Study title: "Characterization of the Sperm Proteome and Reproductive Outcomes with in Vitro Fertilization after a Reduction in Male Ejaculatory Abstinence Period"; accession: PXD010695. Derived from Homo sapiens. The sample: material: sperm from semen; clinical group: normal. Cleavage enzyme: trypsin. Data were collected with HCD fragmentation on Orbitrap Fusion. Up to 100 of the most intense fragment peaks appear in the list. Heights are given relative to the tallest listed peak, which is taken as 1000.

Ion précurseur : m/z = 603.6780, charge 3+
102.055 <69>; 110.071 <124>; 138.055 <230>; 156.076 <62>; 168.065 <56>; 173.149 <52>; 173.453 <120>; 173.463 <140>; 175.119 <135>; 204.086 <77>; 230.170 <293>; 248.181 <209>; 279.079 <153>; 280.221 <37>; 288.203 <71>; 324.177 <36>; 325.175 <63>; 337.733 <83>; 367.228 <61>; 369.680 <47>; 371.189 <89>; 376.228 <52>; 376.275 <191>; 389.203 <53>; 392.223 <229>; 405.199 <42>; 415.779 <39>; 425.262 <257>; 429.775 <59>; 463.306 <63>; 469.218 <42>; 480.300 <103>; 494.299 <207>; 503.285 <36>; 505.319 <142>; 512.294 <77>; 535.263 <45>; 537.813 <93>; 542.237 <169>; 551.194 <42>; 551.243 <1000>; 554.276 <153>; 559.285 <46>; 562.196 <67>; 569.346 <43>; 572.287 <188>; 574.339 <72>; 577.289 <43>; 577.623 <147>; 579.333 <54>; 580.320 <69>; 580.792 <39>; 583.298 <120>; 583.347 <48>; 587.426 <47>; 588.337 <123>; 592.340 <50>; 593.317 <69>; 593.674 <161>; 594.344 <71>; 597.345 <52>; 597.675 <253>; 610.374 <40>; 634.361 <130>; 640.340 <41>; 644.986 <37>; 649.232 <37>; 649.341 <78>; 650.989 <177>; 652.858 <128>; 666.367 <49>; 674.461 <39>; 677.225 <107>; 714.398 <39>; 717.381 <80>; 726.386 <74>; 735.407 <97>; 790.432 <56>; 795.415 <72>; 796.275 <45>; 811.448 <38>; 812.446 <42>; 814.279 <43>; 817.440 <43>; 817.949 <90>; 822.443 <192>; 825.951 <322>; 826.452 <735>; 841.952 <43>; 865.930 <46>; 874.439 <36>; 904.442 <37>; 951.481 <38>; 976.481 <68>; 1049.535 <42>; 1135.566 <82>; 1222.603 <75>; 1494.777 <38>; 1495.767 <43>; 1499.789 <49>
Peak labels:
mz,ion
376.275,y1 +K[TMT6plex]
505.319,y2 +E
634.361,y3 +E
735.407,y4 +T
822.443,y5 +S
951.481,y6 +E
1135.566,y8 +PS
1222.603,y9 +S
587.426,b1 +[TMT6plex]-K[TMT6plex]
674.461,b2 +S
337.733,b2++
429.775,b4++ +PS
494.299,b5++ +E
537.813,b6++ +S
588.337,b7++ +T
652.858,b8++ +E
717.381,b9++ +E
559.285,y8-H2O++
579.333,b7-H2O++
597.675,precursor-H2O+++
102.055,Imm-E
230.170,cleaved tag
Peptide candidates:
1. [TMT6plex]-K[TMT6plex]SPSESTEEK[TMT6plex] (99%)
Modified residues: a TMT 6/10/11-plex tag on the N-terminus, a TMT 6/10/11-plex tag on K1 and a TMT 6/10/11-plex tag on K10
Molecular formula: C69[13C]12H136N15[15N]3O27
Theoretical neutral mass: 1808.0136 Da
Precursor error: -0.8 ppm
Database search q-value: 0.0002
Protein: PH and SEC7 domain-containing protein 3 (PSD3, Q9NYI0)
Protein positions: 747-756